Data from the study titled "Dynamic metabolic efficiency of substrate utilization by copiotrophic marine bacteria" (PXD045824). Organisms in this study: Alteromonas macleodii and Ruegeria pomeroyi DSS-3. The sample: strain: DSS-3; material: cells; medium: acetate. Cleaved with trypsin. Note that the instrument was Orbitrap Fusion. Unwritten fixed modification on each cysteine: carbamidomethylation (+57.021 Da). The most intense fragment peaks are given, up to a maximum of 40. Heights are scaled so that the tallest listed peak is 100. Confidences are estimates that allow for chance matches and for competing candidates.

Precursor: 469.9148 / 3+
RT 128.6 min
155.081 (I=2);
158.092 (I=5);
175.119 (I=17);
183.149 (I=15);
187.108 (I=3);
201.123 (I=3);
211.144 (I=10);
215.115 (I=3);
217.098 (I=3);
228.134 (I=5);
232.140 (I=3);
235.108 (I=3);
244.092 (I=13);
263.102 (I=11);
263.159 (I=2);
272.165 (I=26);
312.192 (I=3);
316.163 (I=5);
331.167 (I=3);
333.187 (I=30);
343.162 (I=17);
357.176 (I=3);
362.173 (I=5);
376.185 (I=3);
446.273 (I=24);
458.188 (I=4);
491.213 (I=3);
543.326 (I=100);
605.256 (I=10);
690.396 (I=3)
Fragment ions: 175.119 -> y1, 232.140 -> y2, 333.187 -> y3, 446.273 -> y4, 543.326 -> y5, 272.165 -> y5²⁺, 690.396 -> y6, 263.102 -> b2, 362.173 -> b3, 605.256 -> b5, 158.092 -> y1-NH3, 215.115 -> y2-NH3, 316.163 -> y3-NH3, 263.159 -> y5-H2O²⁺, 235.108 -> a2, 183.149 -> PL-CO internal, 211.144 -> PL internal, 228.134 -> VQ internal, 244.092 -> QD internal, 312.192 -> PLT internal, 343.162 -> DVQ internal, 357.176 -> QDL internal, 376.185 -> DLF internal, 458.188 -> DVQD internal
Potential peptides:
  FDVQDLFPLTGR, confident, 99%
Modified residues: none
Calculated monoisotopic mass: 1406.7194 Da
Mass error: +2.2 ppm
Intensity explained: 95%
Taxon: Ruegeria pomeroyi
Neutral mass: 1406.723 Da